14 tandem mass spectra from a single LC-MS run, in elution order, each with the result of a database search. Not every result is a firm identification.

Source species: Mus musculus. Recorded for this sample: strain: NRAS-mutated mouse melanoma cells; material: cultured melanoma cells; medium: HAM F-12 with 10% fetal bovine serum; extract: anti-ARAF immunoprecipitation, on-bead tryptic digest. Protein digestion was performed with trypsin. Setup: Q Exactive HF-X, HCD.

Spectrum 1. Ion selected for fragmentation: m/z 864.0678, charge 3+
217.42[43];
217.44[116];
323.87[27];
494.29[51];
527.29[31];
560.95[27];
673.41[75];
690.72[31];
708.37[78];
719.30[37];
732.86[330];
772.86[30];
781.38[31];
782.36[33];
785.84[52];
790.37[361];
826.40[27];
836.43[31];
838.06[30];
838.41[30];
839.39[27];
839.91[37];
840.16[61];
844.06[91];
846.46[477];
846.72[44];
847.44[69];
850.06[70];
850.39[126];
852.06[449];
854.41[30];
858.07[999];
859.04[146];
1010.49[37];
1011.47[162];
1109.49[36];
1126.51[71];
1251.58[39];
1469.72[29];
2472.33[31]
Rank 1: no peptide assigned
Observed mass: 2589.182 Da

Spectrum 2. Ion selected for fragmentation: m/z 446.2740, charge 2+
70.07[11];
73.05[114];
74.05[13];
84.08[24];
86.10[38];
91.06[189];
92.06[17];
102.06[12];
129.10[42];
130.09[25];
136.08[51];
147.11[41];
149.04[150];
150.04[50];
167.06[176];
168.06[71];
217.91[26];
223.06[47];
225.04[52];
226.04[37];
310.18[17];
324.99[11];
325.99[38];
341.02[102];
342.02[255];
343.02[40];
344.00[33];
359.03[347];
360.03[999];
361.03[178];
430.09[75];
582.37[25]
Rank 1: no confident match
Observed mass: 890.533 Da

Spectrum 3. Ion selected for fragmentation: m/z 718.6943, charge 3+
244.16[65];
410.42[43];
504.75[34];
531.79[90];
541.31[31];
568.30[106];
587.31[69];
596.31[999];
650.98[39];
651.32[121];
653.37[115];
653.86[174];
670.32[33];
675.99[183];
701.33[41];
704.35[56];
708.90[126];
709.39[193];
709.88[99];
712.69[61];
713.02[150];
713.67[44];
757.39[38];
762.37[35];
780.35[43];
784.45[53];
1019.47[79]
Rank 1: no reliable match
Observed mass: 2153.061 Da

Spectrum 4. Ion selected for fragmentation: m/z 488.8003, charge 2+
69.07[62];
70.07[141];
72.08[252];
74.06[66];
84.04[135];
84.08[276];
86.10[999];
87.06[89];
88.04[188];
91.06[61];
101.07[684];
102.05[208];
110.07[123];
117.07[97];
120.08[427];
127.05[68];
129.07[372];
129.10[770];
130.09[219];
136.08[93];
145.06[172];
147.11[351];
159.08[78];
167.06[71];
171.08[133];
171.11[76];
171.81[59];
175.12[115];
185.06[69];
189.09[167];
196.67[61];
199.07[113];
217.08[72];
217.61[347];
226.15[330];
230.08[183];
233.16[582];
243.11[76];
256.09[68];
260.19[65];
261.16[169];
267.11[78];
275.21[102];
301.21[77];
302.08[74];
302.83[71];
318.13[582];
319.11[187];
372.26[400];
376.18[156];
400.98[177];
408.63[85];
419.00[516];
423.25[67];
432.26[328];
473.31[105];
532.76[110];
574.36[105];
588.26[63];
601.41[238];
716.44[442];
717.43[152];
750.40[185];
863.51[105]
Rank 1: IFDLGRKK (0.80)
Observed mass: 975.586 Da
Fragment assignments: imm(K-NH3) 84.08, imm(L/I) 86.10, imm(D) 88.04, imm(F) 120.08, y1-H2O 129.10, y1-NH3 130.09, y1 147.11, a2 233.16, b2 261.16, y2 275.21, b3 376.18, y7-H2O^2+ 423.25, y7^2+ 432.26, y5 601.41, y6 716.44, y7 863.51

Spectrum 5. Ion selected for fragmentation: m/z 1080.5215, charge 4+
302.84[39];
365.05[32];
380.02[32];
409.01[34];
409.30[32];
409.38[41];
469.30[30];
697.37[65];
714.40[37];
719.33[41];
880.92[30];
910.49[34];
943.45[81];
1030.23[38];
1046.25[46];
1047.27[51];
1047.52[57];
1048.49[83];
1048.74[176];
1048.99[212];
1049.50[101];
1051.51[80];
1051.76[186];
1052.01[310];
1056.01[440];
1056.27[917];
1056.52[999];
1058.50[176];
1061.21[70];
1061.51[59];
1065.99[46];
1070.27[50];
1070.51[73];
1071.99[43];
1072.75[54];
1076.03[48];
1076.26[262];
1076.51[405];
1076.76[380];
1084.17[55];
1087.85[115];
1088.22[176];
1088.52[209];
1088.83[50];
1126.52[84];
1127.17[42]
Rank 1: no peptide assigned
Observed mass: 4318.057 Da

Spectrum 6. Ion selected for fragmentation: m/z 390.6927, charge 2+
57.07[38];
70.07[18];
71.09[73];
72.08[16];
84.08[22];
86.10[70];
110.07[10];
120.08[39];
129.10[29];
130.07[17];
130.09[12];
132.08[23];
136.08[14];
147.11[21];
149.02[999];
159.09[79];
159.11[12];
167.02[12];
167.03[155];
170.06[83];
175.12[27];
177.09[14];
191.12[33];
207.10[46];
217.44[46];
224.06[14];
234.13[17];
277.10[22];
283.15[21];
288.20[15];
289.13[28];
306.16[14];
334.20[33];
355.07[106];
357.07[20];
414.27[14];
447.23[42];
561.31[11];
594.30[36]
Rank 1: not identified
Observed mass: 779.371 Da

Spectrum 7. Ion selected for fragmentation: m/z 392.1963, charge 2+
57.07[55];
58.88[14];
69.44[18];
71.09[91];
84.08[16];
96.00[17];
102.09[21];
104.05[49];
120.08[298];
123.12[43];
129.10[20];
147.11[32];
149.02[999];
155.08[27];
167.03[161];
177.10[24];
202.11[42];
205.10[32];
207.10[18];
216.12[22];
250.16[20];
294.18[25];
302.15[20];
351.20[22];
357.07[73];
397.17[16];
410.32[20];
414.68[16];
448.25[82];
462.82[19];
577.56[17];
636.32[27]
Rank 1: FGMPGFK (0.95)
Protein match: AHNAK nucleoprotein (Ahnak, E9Q616) | Taxon: Mus musculus | Observed mass: 782.378 Da
Fragment assignments: imm(K-NH3) 84.08, imm(M) 104.05, imm(F) 120.08, y1-H2O 129.10, y1 147.11, a2 177.10, b2 205.10, y2 294.18, internal PGF 302.15, y3 351.20, y4 448.25, y6 636.32

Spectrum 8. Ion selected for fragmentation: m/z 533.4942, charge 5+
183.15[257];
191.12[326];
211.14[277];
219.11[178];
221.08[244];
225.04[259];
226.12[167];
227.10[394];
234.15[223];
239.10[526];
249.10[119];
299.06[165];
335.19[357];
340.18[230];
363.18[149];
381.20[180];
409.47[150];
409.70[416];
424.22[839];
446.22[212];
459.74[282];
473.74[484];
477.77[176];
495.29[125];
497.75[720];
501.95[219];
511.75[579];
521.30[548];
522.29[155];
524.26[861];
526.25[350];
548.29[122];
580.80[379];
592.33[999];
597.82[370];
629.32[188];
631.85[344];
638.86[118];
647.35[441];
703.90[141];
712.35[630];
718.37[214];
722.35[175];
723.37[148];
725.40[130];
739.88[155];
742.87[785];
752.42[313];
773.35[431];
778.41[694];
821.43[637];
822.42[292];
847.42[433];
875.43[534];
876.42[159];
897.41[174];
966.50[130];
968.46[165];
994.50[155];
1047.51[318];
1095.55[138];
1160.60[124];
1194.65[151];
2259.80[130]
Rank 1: no confident match
Observed mass: 2662.435 Da

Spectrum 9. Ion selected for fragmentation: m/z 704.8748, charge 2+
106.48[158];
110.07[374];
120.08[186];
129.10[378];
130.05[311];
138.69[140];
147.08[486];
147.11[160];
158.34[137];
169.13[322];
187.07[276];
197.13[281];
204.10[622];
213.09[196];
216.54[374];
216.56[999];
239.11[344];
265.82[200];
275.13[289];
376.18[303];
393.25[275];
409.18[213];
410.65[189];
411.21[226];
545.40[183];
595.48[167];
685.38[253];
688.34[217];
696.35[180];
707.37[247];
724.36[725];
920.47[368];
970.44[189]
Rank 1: none found
Observed mass: 1407.735 Da

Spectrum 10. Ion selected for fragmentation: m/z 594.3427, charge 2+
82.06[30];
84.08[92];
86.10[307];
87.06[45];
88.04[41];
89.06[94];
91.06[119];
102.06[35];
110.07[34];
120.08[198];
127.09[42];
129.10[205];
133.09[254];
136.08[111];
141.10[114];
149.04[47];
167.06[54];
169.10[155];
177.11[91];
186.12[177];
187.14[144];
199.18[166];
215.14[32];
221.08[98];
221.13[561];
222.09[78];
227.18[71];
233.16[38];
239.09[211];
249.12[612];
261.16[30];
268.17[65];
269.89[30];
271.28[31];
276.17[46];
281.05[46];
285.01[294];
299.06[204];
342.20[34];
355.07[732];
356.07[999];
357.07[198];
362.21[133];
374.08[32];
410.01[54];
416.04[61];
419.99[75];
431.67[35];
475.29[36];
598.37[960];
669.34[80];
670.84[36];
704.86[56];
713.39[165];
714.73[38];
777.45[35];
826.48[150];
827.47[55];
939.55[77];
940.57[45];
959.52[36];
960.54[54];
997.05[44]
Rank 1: unassigned
Observed mass: 1186.671 Da

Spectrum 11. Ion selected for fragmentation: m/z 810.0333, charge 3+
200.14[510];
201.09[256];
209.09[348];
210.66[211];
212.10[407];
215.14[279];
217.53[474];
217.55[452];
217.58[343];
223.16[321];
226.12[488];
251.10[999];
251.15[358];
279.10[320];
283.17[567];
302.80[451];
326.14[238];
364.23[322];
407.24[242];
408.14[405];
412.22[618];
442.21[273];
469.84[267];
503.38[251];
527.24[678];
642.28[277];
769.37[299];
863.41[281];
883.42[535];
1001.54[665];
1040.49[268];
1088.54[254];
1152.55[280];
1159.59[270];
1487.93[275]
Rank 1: unknown
Observed mass: 2427.078 Da

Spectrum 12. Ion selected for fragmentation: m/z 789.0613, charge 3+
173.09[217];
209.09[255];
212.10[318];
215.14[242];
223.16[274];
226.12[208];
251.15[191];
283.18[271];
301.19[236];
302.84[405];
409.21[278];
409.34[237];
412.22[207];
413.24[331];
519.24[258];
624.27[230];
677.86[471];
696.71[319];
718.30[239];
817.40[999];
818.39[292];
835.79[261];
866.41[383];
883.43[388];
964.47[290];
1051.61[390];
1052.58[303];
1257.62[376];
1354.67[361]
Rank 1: none found
Observed mass: 2364.162 Da

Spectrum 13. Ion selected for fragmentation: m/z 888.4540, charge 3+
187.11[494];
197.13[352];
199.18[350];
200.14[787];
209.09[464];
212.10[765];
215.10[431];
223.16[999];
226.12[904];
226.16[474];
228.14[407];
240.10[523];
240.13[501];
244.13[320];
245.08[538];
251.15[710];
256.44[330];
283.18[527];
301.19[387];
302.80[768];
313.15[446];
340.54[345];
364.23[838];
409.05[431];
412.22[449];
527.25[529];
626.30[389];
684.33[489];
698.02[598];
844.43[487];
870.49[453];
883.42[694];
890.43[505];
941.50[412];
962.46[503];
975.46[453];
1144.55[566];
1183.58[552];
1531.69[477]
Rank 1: no peptide assigned
Observed mass: 2662.340 Da

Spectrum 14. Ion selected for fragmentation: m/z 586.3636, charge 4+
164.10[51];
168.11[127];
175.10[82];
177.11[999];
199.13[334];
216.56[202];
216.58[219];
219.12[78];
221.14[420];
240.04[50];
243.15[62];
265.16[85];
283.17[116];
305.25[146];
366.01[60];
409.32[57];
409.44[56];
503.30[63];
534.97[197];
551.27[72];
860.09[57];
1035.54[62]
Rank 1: no reliable match
Observed mass: 2341.425 Da